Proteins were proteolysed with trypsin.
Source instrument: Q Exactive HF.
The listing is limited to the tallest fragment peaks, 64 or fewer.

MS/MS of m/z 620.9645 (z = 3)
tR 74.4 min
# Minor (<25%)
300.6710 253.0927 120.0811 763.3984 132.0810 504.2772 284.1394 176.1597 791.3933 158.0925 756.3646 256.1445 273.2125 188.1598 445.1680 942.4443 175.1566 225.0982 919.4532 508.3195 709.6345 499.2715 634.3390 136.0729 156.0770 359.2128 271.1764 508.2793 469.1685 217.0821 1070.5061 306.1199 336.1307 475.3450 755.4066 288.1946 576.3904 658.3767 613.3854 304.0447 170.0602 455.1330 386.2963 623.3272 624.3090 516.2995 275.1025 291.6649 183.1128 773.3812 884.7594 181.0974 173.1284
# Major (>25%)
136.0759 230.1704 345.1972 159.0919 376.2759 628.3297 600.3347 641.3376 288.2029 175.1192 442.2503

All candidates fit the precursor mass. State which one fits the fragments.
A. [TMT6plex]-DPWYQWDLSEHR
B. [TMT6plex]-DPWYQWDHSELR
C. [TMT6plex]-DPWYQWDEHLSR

The answer is [TMT6plex]-DPWYQWDHSELR, option B. Series b and y, matched ions: 10 for A, 12 for B and 10 for C.

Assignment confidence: almost certain
Assignments: 136.0759: Y immonium, 158.0925: y_1-NH3, 159.0919: W immonium, 175.1192: y_1, 217.0821: internal-SE, 225.0982: internal-HS, 230.1704: intact tag, 253.0927: internal-DH, 256.1445: internal-PW-CO, 271.1764: y_2-NH3, 284.1394: internal-PW, 288.2029: y_2, 345.1972: b_1, 442.2503: b_2, 469.1685: internal-DHSE, 504.2772: y_4, 600.3347: a_3, 623.3272: y_5-H2O, 624.3090: y_5-NH3, 628.3297: b_3, 641.3376: y_5, 756.3646: y_6, 763.3984: a_4, 773.3812: b_4-H2O, 791.3933: b_4, 919.4532: b_5, 942.4443: y_7, 1070.5061: y_8